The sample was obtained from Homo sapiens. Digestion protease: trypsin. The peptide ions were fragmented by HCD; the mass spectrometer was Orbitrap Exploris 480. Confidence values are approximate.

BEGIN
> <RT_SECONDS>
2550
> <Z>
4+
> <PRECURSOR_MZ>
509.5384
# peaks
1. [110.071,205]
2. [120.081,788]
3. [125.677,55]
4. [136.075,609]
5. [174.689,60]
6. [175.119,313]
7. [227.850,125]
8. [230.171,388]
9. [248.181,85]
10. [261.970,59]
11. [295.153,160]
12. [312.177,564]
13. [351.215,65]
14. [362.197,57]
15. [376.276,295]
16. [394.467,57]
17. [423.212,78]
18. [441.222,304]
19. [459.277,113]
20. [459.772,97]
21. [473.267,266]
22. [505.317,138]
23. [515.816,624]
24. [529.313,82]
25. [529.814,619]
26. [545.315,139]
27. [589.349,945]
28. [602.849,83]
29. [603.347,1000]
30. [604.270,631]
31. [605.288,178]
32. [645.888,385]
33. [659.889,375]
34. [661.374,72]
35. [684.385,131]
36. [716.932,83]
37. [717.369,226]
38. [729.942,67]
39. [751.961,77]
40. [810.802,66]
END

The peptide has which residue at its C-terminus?
R, arginine.

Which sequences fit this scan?
(tmt)-TVDRPFLFLIYEHR (very high, 99%)

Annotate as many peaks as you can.
y1 at 175.119, y2 at 312.177, y3 at 441.222, y5 at 717.369, b3 at 545.315, b4++ at 351.215, b6++ at 473.267, b7++ at 529.814, b8++ at 603.347, b9++ at 659.889, y2-NH3 at 295.153, y3-H2O at 423.212, b4-NH3 at 684.385, imm(H) at 110.071, imm(F) at 120.081, imm(Y) at 136.075, intact tag at 230.171